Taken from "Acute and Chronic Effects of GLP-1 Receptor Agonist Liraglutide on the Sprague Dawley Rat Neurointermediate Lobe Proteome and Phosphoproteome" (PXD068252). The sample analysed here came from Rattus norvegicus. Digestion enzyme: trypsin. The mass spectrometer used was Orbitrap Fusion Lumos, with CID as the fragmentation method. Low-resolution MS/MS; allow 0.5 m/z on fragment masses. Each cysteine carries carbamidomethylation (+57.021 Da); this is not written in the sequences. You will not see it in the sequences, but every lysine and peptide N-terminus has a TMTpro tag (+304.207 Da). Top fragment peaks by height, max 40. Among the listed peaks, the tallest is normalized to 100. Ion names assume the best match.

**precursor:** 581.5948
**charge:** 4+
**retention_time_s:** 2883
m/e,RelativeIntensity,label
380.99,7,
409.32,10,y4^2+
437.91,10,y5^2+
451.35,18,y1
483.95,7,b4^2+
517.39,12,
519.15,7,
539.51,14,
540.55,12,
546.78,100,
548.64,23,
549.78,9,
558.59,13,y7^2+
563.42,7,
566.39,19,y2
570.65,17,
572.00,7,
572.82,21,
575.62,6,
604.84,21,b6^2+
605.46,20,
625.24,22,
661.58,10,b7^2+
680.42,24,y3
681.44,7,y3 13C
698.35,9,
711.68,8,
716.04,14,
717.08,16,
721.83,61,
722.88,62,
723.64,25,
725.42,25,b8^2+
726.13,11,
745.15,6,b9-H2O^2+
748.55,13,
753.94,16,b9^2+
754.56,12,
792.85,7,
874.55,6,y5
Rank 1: KGTAIELQGHNDK, very high, 99%
Chemical formula: C83[13C]21H174N22[15N]6O30
Explained intensity: 27%
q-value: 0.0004
Protein match: WD repeat and FYVE domain containing 2 (Wdfy2, D4A0J0)
Location: 232-244
Taxon: Rattus norvegicus
Neutral mass: 2322.350 Da
Order taken from the database: K1-A4, I5-E6